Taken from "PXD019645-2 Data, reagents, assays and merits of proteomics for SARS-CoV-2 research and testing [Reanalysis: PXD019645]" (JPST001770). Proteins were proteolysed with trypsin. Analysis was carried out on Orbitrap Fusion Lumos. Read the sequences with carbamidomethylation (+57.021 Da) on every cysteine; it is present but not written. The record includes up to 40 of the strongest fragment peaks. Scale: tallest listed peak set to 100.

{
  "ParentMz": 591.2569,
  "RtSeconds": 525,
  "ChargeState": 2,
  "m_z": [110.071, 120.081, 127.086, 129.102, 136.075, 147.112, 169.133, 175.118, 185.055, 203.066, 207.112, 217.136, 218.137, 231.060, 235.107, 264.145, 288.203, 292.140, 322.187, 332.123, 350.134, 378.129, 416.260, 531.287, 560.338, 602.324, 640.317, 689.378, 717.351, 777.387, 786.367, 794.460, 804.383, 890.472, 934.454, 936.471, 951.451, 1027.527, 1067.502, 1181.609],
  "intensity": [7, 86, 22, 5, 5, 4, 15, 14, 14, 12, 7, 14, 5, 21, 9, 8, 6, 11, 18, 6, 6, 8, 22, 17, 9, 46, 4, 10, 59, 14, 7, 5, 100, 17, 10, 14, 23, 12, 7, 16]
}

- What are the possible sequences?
  DDFSDADQLR, probability 99%

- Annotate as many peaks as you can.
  {"120.081": "immonium F", "175.118": "y1", "203.066": "a2", "207.112": "int FS-CO", "231.060": "b2", "235.107": "int FS", "288.203": "y2", "350.134": "a3", "378.129": "b3", "416.260": "y3", "531.287": "y4", "602.324": "y5", "717.351": "y6", "786.367": "y7-H2O", "804.383": "y7", "951.451": "y8"}

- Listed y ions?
  y1, y2, y3, y4, y5, y6, y7 and y8.

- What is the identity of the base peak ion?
  It is y7 at m/z 804.383: the last 7 residues (SDADQLR), charge 1+.

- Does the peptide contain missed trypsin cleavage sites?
  Zero missed sites.

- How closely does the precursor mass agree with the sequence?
  Calc. m/z 591.2571, error -0.3 ppm.